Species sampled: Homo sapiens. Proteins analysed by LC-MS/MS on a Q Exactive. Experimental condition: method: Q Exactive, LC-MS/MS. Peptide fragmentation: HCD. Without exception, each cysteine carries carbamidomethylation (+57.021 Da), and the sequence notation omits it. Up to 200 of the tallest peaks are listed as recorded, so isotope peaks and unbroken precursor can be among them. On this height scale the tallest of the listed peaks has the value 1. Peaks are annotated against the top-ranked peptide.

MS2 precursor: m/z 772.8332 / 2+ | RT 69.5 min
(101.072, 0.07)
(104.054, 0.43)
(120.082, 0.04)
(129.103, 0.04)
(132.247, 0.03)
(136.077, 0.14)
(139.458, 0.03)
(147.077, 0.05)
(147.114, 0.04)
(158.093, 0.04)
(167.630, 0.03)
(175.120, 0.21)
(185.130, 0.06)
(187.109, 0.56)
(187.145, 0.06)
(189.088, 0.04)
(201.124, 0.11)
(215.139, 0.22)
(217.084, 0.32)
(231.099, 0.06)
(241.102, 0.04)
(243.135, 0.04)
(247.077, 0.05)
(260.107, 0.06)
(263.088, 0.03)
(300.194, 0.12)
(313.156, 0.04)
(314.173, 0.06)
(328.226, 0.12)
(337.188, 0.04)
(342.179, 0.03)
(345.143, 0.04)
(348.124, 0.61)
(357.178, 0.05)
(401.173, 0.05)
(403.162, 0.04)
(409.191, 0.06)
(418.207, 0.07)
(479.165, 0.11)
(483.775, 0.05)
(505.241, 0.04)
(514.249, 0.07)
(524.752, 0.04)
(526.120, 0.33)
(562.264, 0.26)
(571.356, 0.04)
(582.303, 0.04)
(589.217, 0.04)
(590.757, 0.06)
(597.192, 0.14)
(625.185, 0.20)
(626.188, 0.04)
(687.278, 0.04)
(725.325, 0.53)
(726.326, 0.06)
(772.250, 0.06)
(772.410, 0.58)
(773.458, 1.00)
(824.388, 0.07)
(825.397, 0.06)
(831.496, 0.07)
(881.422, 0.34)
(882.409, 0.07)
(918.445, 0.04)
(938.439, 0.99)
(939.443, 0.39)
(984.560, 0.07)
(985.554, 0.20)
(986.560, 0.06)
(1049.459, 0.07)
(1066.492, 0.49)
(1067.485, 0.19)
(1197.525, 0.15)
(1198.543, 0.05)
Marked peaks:
175.12 y1+ +R
418.21 y4+ +GGE
505.24 y5+ +S
562.26 y6+ +G
725.33 y7+ +Y
824.39 y8+ +V
881.42 y9+ +G
938.44 y10+ +G
1066.49 y11+ +Q
1197.53 y12+ +M
217.08 b2+ +TD
348.12 b3+ +M
479.17 b4+ +M
158.09 y1-NH3+
401.17 y4-NH3+
1049.46 y11-NH3+
524.75 y11-H2O++
590.76 y12-NH3++
589.22 b5-H2O+
189.09 a2+
247.08 internal DM
260.11 internal MQ
263.09 internal MM
342.18 internal QGGV
101.07 imm. Q
104.05 imm. M
136.08 imm. Y
726.33 y7+ iso1
825.40 y8+ iso1
939.44 y10+ iso1
Top hit: TDMMQGGVYGSGGER (secure)
Explained intensity: 52%
Organism: Homo sapiens
Observed mass: 1543.652 Da
Residues whose order the peaks leave open: T1-D2, G12-E14